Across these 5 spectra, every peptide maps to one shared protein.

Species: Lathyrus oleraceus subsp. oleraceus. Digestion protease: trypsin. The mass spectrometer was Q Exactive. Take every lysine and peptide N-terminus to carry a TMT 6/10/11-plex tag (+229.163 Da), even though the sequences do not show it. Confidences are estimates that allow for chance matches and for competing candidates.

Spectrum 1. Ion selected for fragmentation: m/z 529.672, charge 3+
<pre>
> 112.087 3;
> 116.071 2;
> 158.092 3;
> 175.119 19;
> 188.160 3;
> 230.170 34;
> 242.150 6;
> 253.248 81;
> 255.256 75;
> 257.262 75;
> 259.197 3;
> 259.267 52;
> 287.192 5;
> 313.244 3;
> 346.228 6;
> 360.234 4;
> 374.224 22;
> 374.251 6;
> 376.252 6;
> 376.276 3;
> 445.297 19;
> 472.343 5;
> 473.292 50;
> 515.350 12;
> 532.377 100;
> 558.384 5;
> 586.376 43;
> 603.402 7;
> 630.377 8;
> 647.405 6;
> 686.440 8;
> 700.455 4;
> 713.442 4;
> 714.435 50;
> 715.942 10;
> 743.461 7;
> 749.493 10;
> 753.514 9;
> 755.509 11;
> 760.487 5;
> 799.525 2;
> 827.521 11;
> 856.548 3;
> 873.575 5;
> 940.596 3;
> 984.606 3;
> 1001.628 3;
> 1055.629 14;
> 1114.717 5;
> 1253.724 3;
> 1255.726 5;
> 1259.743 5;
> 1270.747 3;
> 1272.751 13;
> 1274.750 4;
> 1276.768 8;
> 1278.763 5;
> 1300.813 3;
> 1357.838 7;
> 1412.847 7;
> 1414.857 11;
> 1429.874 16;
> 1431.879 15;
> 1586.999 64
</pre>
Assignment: GSVLQILDKR (almost certain)
Annotated peaks:
<pre>
> 112.087 3 <imm R-NH3>;
> 116.071 2 <unknown>;
> 158.092 3 <y1-NH3>;
> 175.119 19 <y1>;
> 188.160 3 <unknown>;
> 230.170 34 <tag ion>;
> 242.150 6 <int(LQ)>;
> 253.248 81 <unknown>;
> 255.256 75 <unknown>;
> 257.262 75 <unknown>;
> 259.197 3 <a1>;
> 259.267 52 <unknown>;
> 287.192 5 <b1>;
> 313.244 3 <unknown>;
> 346.228 6 <a2>;
> 360.234 4 <unknown>;
> 374.224 22 <b2>;
> 374.251 6 <unknown>;
> 376.252 6 <unknown>;
> 376.276 3 <unknown>;
> 445.297 19 <a3>;
> 472.343 5 <unknown>;
> 473.292 50 <b3>;
> 515.350 12 <y2-NH3>;
> 532.377 100 <y2>;
> 558.384 5 <a4>;
> 586.376 43 <b4>;
> 603.402 7 <unknown>;
> 630.377 8 <y3-NH3>;
> 647.405 6 <y3>;
> 686.440 8 <a5>;
> 700.455 4 <unknown>;
> 713.442 4 <unknown>;
> 714.435 50 <b5>;
> 715.942 10 <unknown>;
> 743.461 7 <y4-NH3>;
> 749.493 10 <unknown>;
> 753.514 9 <unknown>;
> 755.509 11 <unknown>;
> 760.487 5 <y4>;
> 799.525 2 <a6>;
> 827.521 11 <b6>;
> 856.548 3 <y5-NH3>;
> 873.575 5 <y5>;
> 940.596 3 <b7>;
> 984.606 3 <y6-NH3>;
> 1001.628 3 <y6>;
> 1055.629 14 <b8>;
> 1114.717 5 <y7>;
> 1253.724 3 <unknown>;
> 1255.726 5 <unknown>;
> 1259.743 5 <unknown>;
> 1270.747 3 <unknown>;
> 1272.751 13 <unknown>;
> 1274.750 4 <unknown>;
> 1276.768 8 <unknown>;
> 1278.763 5 <unknown>;
> 1300.813 3 <y9>;
> 1357.838 7 <unknown>;
> 1412.847 7 <unknown>;
> 1414.857 11 <unknown>;
> 1429.874 16 <unknown>;
> 1431.879 15 <unknown>;
> 1586.999 64 <prec>
</pre>

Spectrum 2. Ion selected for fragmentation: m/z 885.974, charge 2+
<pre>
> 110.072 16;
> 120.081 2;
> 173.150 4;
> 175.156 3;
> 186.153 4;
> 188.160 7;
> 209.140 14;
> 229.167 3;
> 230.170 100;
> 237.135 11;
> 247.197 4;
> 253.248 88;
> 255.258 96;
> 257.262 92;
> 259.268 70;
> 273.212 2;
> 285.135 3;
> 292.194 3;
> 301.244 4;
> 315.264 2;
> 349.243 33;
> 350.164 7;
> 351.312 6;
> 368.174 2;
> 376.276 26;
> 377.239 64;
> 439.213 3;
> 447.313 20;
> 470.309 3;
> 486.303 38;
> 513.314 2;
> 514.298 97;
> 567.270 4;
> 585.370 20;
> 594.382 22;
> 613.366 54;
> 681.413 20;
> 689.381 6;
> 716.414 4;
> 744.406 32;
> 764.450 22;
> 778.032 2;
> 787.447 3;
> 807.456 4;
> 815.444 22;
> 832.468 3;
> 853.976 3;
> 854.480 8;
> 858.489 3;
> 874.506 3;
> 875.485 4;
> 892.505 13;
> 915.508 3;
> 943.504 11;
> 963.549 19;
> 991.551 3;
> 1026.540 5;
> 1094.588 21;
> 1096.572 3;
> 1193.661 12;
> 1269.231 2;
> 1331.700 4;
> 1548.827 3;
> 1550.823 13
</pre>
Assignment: FHVMAQM(+15.99)SFAK (almost certain)
Annotated peaks:
<pre>
> 110.072 16 <imm H>;
> 120.081 2 <imm F>;
> 173.150 4 <unknown>;
> 175.156 3 <unknown>;
> 186.153 4 <unknown>;
> 188.160 7 <unknown>;
> 209.140 14 <int(HV-CO)>;
> 229.167 3 <unknown>;
> 230.170 100 <tag ion>;
> 237.135 11 <int(HV)>;
> 247.197 4 <unknown>;
> 253.248 88 <unknown>;
> 255.258 96 <unknown>;
> 257.262 92 <unknown>;
> 259.268 70 <unknown>;
> 273.212 2 <unknown>;
> 285.135 3 <unknown>;
> 292.194 3 <unknown>;
> 301.244 4 <unknown>;
> 315.264 2 <unknown>;
> 349.243 33 <a1>;
> 350.164 7 <unknown>;
> 351.312 6 <unknown>;
> 368.174 2 <int(HVM)>;
> 376.276 26 <y1>;
> 377.239 64 <b1>;
> 439.213 3 <int(HVMA)>;
> 447.313 20 <y2>;
> 470.309 3 <unknown>;
> 486.303 38 <a2>;
> 513.314 2 <unknown>;
> 514.298 97 <b2>;
> 567.270 4 <unknown>;
> 585.370 20 <a3>;
> 594.382 22 <y3>;
> 613.366 54 <b3>;
> 681.413 20 <y4>;
> 689.381 6 <unknown>;
> 716.414 4 <a4>;
> 744.406 32 <b4>;
> 764.450 22 <y5-CH4SO>;
> 778.032 2 <unknown>;
> 787.447 3 <a5>;
> 807.456 4 <unknown>;
> 815.444 22 <b5>;
> 832.468 3 <unknown>;
> 853.976 3 <prec-CH4SO 2+>;
> 854.480 8 <unknown>;
> 858.489 3 <unknown>;
> 874.506 3 <unknown>;
> 875.485 4 <unknown>;
> 892.505 13 <y6-CH4SO>;
> 915.508 3 <a6>;
> 943.504 11 <b6>;
> 963.549 19 <y7-CH4SO>;
> 991.551 3 <unknown>;
> 1026.540 5 <b7-CH4SO>;
> 1094.588 21 <y8-CH4SO>;
> 1096.572 3 <unknown>;
> 1193.661 12 <y9-CH4SO>;
> 1269.231 2 <unknown>;
> 1331.700 4 <unknown>;
> 1548.827 3 <unknown>;
> 1550.823 13 <unknown>
</pre>

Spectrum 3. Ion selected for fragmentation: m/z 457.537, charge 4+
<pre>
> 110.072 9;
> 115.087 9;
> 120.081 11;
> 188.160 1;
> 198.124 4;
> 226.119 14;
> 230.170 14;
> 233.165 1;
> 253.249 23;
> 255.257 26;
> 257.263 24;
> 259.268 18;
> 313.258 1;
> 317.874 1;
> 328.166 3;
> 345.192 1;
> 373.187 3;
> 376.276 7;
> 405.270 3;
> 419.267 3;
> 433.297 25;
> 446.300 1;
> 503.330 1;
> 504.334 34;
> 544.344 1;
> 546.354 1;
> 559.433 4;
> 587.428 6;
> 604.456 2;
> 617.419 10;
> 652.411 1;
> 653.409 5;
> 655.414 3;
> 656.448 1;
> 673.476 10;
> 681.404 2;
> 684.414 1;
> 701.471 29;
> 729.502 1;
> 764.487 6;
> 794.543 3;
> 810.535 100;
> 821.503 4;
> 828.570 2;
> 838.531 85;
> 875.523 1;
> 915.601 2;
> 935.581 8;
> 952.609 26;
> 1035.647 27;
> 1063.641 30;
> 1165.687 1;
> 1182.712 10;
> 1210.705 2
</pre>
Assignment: KNHPQFLAGK (almost certain)
Annotated peaks:
<pre>
> 110.072 9 <imm H>;
> 115.087 9 <unknown>;
> 120.081 11 <imm F>;
> 188.160 1 <unknown>;
> 198.124 4 <int(PQ-CO)>;
> 226.119 14 <int(PQ)>;
> 230.170 14 <tag ion>;
> 233.165 1 <unknown>;
> 253.249 23 <unknown>;
> 255.257 26 <unknown>;
> 257.263 24 <unknown>;
> 259.268 18 <unknown>;
> 313.258 1 <unknown>;
> 317.874 1 <unknown>;
> 328.166 3 <unknown>;
> 345.192 1 <unknown>;
> 373.187 3 <int(PQF)>;
> 376.276 7 <y1>;
> 405.270 3 <unknown>;
> 419.267 3 <unknown>;
> 433.297 25 <y2>;
> 446.300 1 <unknown>;
> 503.330 1 <unknown>;
> 504.334 34 <y3>;
> 544.344 1 <unknown>;
> 546.354 1 <unknown>;
> 559.433 4 <a1>;
> 587.428 6 <b1>;
> 604.456 2 <unknown>;
> 617.419 10 <y4>;
> 652.411 1 <unknown>;
> 653.409 5 <unknown>;
> 655.414 3 <unknown>;
> 656.448 1 <unknown>;
> 673.476 10 <a2>;
> 681.404 2 <unknown>;
> 684.414 1 <unknown>;
> 701.471 29 <b2>;
> 729.502 1 <unknown>;
> 764.487 6 <y5>;
> 794.543 3 <unknown>;
> 810.535 100 <a3>;
> 821.503 4 <b3-NH3>;
> 828.570 2 <unknown>;
> 838.531 85 <b3>;
> 875.523 1 <y6-NH3>;
> 915.601 2 <unknown>;
> 935.581 8 <b4>;
> 952.609 26 <unknown>;
> 1035.647 27 <a5>;
> 1063.641 30 <b5>;
> 1165.687 1 <unknown>;
> 1182.712 10 <a6>;
> 1210.705 2 <b6>
</pre>

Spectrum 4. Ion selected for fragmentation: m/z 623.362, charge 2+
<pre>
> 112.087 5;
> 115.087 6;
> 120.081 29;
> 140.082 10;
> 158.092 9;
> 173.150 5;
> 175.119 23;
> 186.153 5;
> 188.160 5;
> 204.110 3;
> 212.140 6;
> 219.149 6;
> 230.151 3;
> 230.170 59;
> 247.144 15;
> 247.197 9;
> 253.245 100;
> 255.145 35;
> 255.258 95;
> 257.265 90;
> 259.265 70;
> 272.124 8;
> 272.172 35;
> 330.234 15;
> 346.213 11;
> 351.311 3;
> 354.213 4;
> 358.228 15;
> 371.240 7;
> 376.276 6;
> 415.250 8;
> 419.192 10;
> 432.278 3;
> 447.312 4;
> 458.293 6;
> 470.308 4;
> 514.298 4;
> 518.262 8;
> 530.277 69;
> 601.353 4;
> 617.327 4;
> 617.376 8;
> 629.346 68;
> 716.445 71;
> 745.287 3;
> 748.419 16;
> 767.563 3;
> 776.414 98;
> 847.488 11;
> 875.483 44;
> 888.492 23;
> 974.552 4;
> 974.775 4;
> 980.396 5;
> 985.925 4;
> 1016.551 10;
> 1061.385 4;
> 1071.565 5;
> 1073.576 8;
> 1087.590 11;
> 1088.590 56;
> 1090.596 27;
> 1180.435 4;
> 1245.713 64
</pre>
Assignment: QGDVFVVPR (almost certain)
Annotated peaks:
<pre>
> 112.087 5 <imm R-NH3>;
> 115.087 6 <unknown>;
> 120.081 29 <imm F>;
> 140.082 10 <unknown>;
> 158.092 9 <y1-NH3>;
> 173.150 5 <unknown>;
> 175.119 23 <y1>;
> 186.153 5 <unknown>;
> 188.160 5 <unknown>;
> 204.110 3 <unknown>;
> 212.140 6 <unknown>;
> 219.149 6 <int(VF-CO)>;
> 230.151 3 <unknown>;
> 230.170 59 <tag ion>;
> 247.144 15 <int(VF)>;
> 247.197 9 <unknown>;
> 253.245 100 <unknown>;
> 255.145 35 <y2-NH3>;
> 255.258 95 <unknown>;
> 257.265 90 <unknown>;
> 259.265 70 <unknown>;
> 272.124 8 <int(GDV)>;
> 272.172 35 <y2>;
> 330.234 15 <a1>;
> 346.213 11 <int(VFV)>;
> 351.311 3 <unknown>;
> 354.213 4 <y3-NH3>;
> 358.228 15 <b1>;
> 371.240 7 <y3>;
> 376.276 6 <unknown>;
> 415.250 8 <b2>;
> 419.192 10 <int(GDVF)>;
> 432.278 3 <unknown>;
> 447.312 4 <unknown>;
> 458.293 6 <unknown>;
> 470.308 4 <y4>;
> 514.298 4 <unknown>;
> 518.262 8 <unknown>;
> 530.277 69 <b3>;
> 601.353 4 <a4>;
> 617.327 4 <unknown>;
> 617.376 8 <y5>;
> 629.346 68 <b4>;
> 716.445 71 <y6>;
> 745.287 3 <unknown>;
> 748.419 16 <a5>;
> 767.563 3 <unknown>;
> 776.414 98 <b5>;
> 847.488 11 <a6>;
> 875.483 44 <b6>;
> 888.492 23 <y8>;
> 974.552 4 <b7>;
> 974.775 4 <unknown>;
> 980.396 5 <unknown>;
> 985.925 4 <unknown>;
> 1016.551 10 <unknown>;
> 1061.385 4 <unknown>;
> 1071.565 5 <unknown>;
> 1073.576 8 <unknown>;
> 1087.590 11 <unknown>;
> 1088.590 56 <unknown>;
> 1090.596 27 <unknown>;
> 1180.435 4 <unknown>;
> 1245.713 64 <prec>
</pre>

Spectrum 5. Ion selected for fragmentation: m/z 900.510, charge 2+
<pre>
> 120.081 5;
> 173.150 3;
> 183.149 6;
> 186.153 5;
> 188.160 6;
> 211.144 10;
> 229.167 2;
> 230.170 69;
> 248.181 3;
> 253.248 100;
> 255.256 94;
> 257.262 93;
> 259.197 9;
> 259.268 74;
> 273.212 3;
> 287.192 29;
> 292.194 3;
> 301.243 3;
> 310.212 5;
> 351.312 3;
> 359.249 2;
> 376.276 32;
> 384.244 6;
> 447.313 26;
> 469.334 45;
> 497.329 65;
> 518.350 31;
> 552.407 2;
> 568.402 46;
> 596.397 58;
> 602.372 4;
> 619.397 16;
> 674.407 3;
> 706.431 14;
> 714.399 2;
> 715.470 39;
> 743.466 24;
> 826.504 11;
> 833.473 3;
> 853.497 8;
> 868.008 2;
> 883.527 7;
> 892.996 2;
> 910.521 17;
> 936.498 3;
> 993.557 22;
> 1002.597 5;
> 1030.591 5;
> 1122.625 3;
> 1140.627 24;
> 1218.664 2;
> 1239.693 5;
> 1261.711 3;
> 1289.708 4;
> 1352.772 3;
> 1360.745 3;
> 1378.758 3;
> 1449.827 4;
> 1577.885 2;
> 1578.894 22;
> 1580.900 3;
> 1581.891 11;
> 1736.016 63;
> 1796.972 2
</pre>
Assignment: GPLVFM(+15.99)GFSTAAK (almost certain)
Annotated peaks:
<pre>
> 120.081 5 <imm F>;
> 173.150 3 <unknown>;
> 183.149 6 <unknown>;
> 186.153 5 <unknown>;
> 188.160 6 <unknown>;
> 211.144 10 <unknown>;
> 229.167 2 <unknown>;
> 230.170 69 <tag ion>;
> 248.181 3 <unknown>;
> 253.248 100 <unknown>;
> 255.256 94 <unknown>;
> 257.262 93 <unknown>;
> 259.197 9 <a1>;
> 259.268 74 <unknown>;
> 273.212 3 <unknown>;
> 287.192 29 <b1>;
> 292.194 3 <unknown>;
> 301.243 3 <unknown>;
> 310.212 5 <int(PLV)>;
> 351.312 3 <unknown>;
> 359.249 2 <y1-NH3>;
> 376.276 32 <y1>;
> 384.244 6 <b2>;
> 447.313 26 <y2>;
> 469.334 45 <a3>;
> 497.329 65 <b3>;
> 518.350 31 <y3>;
> 552.407 2 <unknown>;
> 568.402 46 <a4>;
> 596.397 58 <b4>;
> 602.372 4 <y4-NH3>;
> 619.397 16 <y4>;
> 674.407 3 <unknown>;
> 706.431 14 <y5>;
> 714.399 2 <unknown>;
> 715.470 39 <a5>;
> 743.466 24 <b5>;
> 826.504 11 <b6-CH4SO>;
> 833.473 3 <unknown>;
> 853.497 8 <y6>;
> 868.008 2 <unknown>;
> 883.527 7 <b7-CH4SO>;
> 892.996 2 <unknown>;
> 910.521 17 <y7>;
> 936.498 3 <unknown>;
> 993.557 22 <y8-CH4SO>;
> 1002.597 5 <unknown>;
> 1030.591 5 <b8-CH4SO>;
> 1122.625 3 <unknown>;
> 1140.627 24 <y9-CH4SO>;
> 1218.664 2 <b10-CH4SO>;
> 1239.693 5 <y10-CH4SO>;
> 1261.711 3 <unknown>;
> 1289.708 4 <b11-CH4SO>;
> 1352.772 3 <y11-CH4SO>;
> 1360.745 3 <b12-CH4SO>;
> 1378.758 3 <unknown>;
> 1449.827 4 <y12-CH4SO>;
> 1577.885 2 <unknown>;
> 1578.894 22 <unknown>;
> 1580.900 3 <unknown>;
> 1581.891 11 <unknown>;
> 1736.016 63 <unknown>;
> 1796.972 2 <unknown>
</pre>

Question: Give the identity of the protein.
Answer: Cupin type-1 domain-containing protein (KIW84_024656, A0A9D5BCZ9, Pisum sativum).

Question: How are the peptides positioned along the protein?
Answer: QGDVFVVPR (332-340), FHVMAQMSFAK (341-351), GPLVFMGFSTAAK (352-364), KNHPQFLAGK (365-374), GSVLQILDKR (375-384).

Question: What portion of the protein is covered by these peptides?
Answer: The coverage comes to 53 of 822 residues, or 6%.